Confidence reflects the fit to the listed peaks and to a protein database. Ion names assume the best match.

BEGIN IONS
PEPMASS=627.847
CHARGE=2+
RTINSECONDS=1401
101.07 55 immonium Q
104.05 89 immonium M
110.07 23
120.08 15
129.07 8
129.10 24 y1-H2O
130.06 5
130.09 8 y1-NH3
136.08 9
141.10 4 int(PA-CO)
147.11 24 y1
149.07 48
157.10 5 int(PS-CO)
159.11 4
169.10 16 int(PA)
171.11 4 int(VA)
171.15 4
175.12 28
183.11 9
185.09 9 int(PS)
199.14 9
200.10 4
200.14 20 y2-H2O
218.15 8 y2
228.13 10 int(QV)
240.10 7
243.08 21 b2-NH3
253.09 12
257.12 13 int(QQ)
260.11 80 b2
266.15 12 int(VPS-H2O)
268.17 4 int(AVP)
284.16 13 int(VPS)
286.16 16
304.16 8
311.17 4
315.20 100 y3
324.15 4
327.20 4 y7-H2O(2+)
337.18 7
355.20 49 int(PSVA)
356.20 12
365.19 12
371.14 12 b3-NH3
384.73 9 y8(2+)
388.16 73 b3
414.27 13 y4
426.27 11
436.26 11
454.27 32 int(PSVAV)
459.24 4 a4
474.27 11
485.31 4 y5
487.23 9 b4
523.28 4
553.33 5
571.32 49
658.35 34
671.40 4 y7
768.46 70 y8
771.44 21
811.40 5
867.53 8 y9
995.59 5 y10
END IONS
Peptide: MQQVPSVAVPAK
How sure: secure
Mods: none; Molecular formula: C55H95N15O16S; Calculated monoisotopic mass: 1253.6802 Da; Explained intensity: 67%; Cleavages seen: 9 of 11; Order not fixed by the main ion series: M1-Q2, S6-V7

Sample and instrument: Protease used: trypsin. Mass spectrometer: Q Exactive.